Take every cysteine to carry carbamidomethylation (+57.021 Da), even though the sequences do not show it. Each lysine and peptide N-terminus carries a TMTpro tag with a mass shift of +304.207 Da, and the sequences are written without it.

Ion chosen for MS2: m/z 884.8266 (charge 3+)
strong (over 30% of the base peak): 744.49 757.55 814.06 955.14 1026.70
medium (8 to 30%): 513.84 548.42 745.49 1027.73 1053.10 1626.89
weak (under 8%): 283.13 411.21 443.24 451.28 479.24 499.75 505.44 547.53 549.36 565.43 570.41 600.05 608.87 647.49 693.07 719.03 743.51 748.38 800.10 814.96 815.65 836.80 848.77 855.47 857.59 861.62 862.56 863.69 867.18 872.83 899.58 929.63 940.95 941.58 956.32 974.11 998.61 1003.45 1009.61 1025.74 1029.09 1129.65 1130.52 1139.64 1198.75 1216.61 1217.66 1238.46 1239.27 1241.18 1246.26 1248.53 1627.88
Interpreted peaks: 451.28 y(1); 548.42 y(2); 647.49 y(3); 744.49 y(4); 929.63 y(6); 1026.70 y(7); 513.84 y(7)^2; 1139.64 y(8); 570.41 y(8)^2; 719.03 y(11)^2; 443.24 b(5)^2; 998.61 b(6); 499.75 b(6)^2; 1129.65 b(7); 565.43 b(7)^2; 1216.61 b(8); 608.87 b(8)^2; 693.07 b(10)^2; 757.55 b(11)^2; 1626.89 b(12); 814.06 b(12)^2; 862.56 b(13)^2; 955.14 b(15)^2; 1053.10 b(17)^2; 855.47 y(5)-NH3; 1198.75 b(8)-H2O; 549.36 y(2) iso1; 745.49 y(4) iso1; 1027.73 y(7) iso1; 1130.52 b(7) iso1; 1217.66 b(8) iso1; 1627.88 b(12) iso1
Hits:
- NLESHLMSPAEIPGQPVPK | 99%
Modifications: only the fixed ones
Formula: C106[13C]14H196N26[15N]4O34S
Theoretical neutral mass: 2651.4602 Da
Precursor mass error: -0.8 ppm
Share of listed intensity explained: 84%
Cleavages seen: 12 of 18
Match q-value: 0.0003
Protein: Eukaryotic translation initiation factor 4E transporter (EIF4ENIF1, Q9NRA8)
Residues: 506-524
Organism: Homo sapiens

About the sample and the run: Species: Homo sapiens. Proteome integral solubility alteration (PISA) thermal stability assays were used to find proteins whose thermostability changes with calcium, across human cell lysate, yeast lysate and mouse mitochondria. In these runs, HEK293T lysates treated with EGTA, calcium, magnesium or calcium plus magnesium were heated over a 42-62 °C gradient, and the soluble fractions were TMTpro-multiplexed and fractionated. Conditions of this sample: strain: HEK293T; material: cell lysate, soluble fraction after heating; treatment: thermal gradient 42-62 °C (PISA); fraction: 3. Cleaved with trypsin. The instrument in this experiment was Orbitrap Eclipse; ions were fragmented by CID. Fragments were measured at unit resolution, so match them within 0.5 m/z.